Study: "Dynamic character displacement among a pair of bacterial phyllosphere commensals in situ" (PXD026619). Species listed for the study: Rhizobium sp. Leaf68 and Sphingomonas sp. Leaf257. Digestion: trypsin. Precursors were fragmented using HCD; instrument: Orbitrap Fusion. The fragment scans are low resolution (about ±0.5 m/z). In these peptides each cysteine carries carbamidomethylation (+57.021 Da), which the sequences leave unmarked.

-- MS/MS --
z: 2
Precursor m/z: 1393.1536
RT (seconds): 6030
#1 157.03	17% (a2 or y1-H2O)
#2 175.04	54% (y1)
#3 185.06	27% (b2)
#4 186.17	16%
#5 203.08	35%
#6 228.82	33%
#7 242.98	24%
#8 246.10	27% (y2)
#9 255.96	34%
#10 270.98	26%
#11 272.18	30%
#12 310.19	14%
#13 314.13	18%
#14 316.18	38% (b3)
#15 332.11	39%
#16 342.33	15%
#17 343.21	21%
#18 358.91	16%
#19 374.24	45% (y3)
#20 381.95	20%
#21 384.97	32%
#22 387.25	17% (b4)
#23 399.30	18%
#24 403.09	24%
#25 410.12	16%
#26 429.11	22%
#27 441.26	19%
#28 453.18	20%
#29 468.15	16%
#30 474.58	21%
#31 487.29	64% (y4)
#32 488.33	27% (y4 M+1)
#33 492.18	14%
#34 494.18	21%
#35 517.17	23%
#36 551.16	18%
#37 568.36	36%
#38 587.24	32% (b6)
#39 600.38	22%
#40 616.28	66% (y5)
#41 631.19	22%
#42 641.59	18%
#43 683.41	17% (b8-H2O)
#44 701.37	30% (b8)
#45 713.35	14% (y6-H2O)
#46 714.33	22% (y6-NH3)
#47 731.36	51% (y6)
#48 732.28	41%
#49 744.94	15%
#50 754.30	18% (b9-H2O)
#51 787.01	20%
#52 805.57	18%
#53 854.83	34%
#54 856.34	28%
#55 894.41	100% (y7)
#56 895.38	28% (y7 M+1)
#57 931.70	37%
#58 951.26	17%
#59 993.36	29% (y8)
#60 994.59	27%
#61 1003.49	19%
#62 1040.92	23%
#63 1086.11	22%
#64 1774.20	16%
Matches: {"LAMAEAGGAETINFAETDVYDELQAR": "99%"}
PTMs: none; Matched intensity: 42%; Cleavages seen: 13 of 25; Order not shown by the fragments: L1-A2, E5-A6, A9-D18